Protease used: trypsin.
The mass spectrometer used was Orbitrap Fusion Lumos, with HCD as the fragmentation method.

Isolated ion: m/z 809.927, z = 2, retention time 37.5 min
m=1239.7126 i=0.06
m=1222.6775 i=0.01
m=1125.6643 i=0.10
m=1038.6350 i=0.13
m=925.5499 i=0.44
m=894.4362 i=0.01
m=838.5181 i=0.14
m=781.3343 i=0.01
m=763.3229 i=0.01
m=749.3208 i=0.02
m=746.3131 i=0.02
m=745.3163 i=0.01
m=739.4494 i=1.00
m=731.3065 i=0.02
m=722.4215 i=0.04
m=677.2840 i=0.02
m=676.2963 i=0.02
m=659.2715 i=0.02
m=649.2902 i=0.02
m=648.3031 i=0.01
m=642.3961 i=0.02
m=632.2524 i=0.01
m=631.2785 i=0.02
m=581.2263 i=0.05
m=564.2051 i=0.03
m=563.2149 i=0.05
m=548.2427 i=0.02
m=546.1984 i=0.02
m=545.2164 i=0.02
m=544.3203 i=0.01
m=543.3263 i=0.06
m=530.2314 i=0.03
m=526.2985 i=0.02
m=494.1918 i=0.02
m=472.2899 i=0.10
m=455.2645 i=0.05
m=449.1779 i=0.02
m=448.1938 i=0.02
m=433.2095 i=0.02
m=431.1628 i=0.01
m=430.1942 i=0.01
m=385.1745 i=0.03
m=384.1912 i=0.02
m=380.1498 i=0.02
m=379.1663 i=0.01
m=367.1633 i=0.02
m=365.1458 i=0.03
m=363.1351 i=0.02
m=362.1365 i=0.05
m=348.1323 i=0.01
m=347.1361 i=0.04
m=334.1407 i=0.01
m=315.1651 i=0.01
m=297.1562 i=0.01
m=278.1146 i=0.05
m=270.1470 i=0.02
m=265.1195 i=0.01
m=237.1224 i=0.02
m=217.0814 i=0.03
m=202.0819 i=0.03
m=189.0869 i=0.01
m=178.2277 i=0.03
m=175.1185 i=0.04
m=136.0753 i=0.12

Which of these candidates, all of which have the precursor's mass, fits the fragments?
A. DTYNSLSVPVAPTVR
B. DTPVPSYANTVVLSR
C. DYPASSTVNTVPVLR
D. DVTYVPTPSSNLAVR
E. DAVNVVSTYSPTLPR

A = DTYNSLSVPVAPTVR. Tally of matched b and y ions: 15 for A, 2 for B, 2 for C, 1 for D and 1 for E.

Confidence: 99%
Assigned peaks:
136.08 → immonium Y
175.12 → y1
189.09 → a2
202.08 → internal NS
217.08 → b2
237.12 → internal TY-CO
265.12 → internal TY
270.15 → internal APT
278.11 → internal YN
297.16 → internal NSL-H2O
315.17 → internal NSL
347.14 → internal YNS-H2O
362.14 → b3-H2O
365.15 → internal YNS
380.15 → b3
455.26 → y4-NH3
472.29 → y4
494.19 → b4
526.30 → y5-NH3
543.33 → y5
563.21 → b5-H2O
581.23 → b5
642.40 → y6
676.30 → b6-H2O
677.28 → b6-NH3
722.42 → y7-NH3
739.45 → y7
763.32 → b7-H2O
781.33 → b7
838.52 → y8
925.55 → y9
1038.64 → y10
1125.66 → y11
1222.68 → y12-NH3
1239.71 → y12